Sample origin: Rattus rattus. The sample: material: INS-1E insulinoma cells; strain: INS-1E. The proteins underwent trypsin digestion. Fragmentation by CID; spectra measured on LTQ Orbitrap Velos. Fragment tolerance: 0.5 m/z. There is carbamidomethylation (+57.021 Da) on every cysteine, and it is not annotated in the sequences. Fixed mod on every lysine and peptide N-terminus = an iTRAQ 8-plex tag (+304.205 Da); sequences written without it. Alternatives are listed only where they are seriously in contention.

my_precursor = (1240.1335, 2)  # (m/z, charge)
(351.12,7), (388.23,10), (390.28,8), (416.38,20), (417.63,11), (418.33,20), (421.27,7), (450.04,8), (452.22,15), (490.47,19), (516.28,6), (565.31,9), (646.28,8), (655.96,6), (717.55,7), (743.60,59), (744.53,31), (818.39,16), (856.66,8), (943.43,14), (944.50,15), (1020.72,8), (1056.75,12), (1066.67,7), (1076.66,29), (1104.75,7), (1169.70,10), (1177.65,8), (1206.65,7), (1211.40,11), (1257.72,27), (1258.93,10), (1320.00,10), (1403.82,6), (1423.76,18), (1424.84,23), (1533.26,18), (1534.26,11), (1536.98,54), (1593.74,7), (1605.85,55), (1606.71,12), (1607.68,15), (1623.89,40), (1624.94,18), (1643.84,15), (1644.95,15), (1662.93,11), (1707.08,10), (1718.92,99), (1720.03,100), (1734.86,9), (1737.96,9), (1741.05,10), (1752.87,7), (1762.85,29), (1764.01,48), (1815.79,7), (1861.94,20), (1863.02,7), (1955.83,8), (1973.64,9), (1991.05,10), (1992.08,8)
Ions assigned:
390.28  a1
418.33  b1 or y4
646.28  y6
717.55  b4
743.60  y7
744.53  y7 M+1
856.66  y8
943.43  y9
1056.75  y10
1076.66  b7
1177.65  a8
1257.72  y11-NH3
1403.82  y12
1423.76  b9
1536.98  b10
1605.85  b11-H2O
1606.71  b11-H2O M+1
1623.89  b11
1624.94  b11 M+1
1643.84  y14-H2O
1644.95  y14-H2O M+1
1718.92  b12-H2O
1720.03  b12-H2O M+1
1762.85  y15
1861.94  y16
1863.02  y16 M+1
1991.05  y17
1992.08  y17 M+1
Shortlist: {"LAEVTEEEW(diox)LSIPEVGDAR": "90%"}
PTMs: dioxidation on W9
Bond coverage: 9 of 18
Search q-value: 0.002
Order not fixed by the main ion series: L1-A2, T5-E7, E8-W9, E14-R19